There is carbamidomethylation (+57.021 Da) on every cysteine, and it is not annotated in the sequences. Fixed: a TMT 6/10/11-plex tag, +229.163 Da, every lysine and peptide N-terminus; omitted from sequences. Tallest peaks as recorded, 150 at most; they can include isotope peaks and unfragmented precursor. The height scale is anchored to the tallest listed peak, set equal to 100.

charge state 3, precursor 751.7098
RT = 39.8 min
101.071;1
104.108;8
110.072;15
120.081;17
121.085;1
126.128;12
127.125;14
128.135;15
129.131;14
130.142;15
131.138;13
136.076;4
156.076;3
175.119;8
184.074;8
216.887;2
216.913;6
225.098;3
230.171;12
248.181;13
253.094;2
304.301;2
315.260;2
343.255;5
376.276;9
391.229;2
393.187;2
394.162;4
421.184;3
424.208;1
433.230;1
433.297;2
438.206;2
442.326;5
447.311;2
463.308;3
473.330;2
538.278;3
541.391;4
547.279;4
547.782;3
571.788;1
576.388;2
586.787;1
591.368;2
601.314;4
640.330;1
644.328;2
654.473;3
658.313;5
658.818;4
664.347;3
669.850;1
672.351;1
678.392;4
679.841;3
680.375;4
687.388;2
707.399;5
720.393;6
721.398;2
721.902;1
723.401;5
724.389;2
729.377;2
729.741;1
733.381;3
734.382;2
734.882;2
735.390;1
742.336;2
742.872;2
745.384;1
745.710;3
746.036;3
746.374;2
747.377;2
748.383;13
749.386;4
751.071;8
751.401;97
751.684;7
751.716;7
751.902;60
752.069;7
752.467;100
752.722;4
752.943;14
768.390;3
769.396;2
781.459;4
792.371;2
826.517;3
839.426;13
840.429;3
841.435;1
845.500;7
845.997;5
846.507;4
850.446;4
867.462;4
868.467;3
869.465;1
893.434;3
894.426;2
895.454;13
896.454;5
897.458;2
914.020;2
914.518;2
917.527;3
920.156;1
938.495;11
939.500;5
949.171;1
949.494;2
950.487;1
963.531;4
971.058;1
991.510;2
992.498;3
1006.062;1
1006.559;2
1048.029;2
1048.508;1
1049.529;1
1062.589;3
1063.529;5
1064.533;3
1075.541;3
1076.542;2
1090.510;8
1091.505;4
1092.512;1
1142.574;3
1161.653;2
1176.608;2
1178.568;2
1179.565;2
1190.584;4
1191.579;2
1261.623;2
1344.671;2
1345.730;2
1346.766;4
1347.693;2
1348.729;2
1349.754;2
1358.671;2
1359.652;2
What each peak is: 175.119 y1, 768.390 y6, 839.426 y7, 938.495 y8, 1075.541 y9, 538.278 y9(2+), 1190.584 y10, 1261.623 y11, 1358.671 y12, 679.841 y12(2+), 601.314 b4, 748.383 b5, 895.454 b6, 992.498 b7, 1063.529 b8, 1178.568 b9, 658.313 b10(2+), 586.787 y10-18(2+), 720.393 a5, 867.462 a6, 745.710 prec-18(3+), 421.184 internal PAN[Deamidated]H, 101.071 imm Q, 110.072 imm H, 120.081 imm F, 136.076 imm Y, 230.171 cleaved tag, 126.128 tag reporter, 127.125 tag reporter, 128.135 tag reporter, 129.131 tag reporter, 130.142 tag reporter, 131.138 tag reporter, 121.085 imm F iso1, 658.818 b10(2+) iso1, 721.398 a5 iso1, 749.386 b5 iso1, 769.396 y6 iso1, 840.429 y7 iso1, 841.435 y7 iso2, 868.467 a6 iso1, 869.465 a6 iso2, 896.454 b6 iso1, 897.458 b6 iso2, 939.500 y8 iso1, 1064.533 b8 iso1, 1076.542 y9 iso1, 1179.565 b9 iso1, 1191.579 y10 iso1
Best match: GQEGFFPAN[Deamidated]HVASETLYR
Confidence: 99%
Theoretical neutral mass: 2252.1065 Da | Mass error: +0.5 ppm | Share of listed intensity explained: 34% | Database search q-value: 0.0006 | Protein: Jouberin (Ahi1, Q6DTM3) | Species: Rattus norvegicus

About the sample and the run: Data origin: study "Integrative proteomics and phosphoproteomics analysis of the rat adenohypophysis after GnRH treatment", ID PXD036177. The sample derives from Rattus norvegicus. Recorded for this sample: material: adenohypophysis; multiplexed conditions: negative control and GnRH (gonadorelin) treated. Protein cleavage by trypsin. For these measurements the instrument was Q Exactive HF and fragmentation was done by HCD.